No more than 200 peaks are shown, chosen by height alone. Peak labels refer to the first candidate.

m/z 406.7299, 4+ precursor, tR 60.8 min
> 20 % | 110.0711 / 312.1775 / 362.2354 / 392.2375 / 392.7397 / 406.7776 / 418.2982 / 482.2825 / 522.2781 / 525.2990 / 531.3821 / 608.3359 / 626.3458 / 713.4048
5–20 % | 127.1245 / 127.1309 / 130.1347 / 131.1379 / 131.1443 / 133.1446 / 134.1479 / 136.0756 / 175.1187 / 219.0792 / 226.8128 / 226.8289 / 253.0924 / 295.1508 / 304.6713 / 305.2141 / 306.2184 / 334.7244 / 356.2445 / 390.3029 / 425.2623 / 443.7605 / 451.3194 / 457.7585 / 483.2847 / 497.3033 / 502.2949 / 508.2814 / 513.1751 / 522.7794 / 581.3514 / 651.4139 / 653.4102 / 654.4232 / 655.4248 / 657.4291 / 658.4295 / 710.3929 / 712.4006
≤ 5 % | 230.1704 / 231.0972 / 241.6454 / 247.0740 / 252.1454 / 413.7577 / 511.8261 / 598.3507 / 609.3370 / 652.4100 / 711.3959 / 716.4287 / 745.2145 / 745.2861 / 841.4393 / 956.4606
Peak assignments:
| m/z | ion |
|---|---|
| 175.1187 | y1 |
| 312.1775 | y2 |
| 425.2623 | y3 |
| 482.2825 | y4 |
| 241.6454 | y4^2+ |
| 581.3514 | y5 |
| 710.3929 | y6 |
| 841.4393 | y7 |
| 956.4606 | y8 |
| 418.2982 | b1 |
| 531.3821 | b2 |
| 334.7244 | b3^2+ |
| 392.2375 | b4^2+ |
| 457.7585 | b5^2+ |
| 522.2781 | b6^2+ |
| 295.1508 | y2-17 |
| 390.3029 | a1 |
| 219.0792 | DM-28 internal |
| 247.0740 | DM internal |
| 253.0924 | HD internal |
| 513.1751 | HDME internal |
| 110.0711 | imm(H) |
| 305.2141 | whole tag |
| 127.1245 | reporter |
| 127.1309 | reporter |
| 130.1347 | reporter |
| 131.1379 | reporter |
| 131.1443 | reporter |
| 133.1446 | reporter |
| 134.1479 | reporter |
| 306.2184 | whole tag isotope |
| 392.7397 | b4^2+ isotope |
| 483.2847 | y4 isotope |
| 522.7794 | b6^2+ isotope |
| 711.3959 | y6 isotope |
Peptide call: (+304.21)-LLHDMEVGIHR
Probability: 0.50
Other possibilities: (+304.21)-LIHDMEVGIHR (confidence 0.50)
Mass alone cannot separate the I and L versions.
Precursor neutral mass: 1622.890 Da

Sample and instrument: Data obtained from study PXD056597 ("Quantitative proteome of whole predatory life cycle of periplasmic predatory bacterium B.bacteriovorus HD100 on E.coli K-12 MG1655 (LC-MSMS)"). The specimen is from Bdellovibrio bacteriovorus HD100. Recorded for this sample: strain: HD100 and K-12 MG1655; material: cell pellet; genotype: wild type; medium: Ca/HEPES buffer. The digesting enzyme was trypsin. Mass spectrometer used: Orbitrap Fusion Lumos.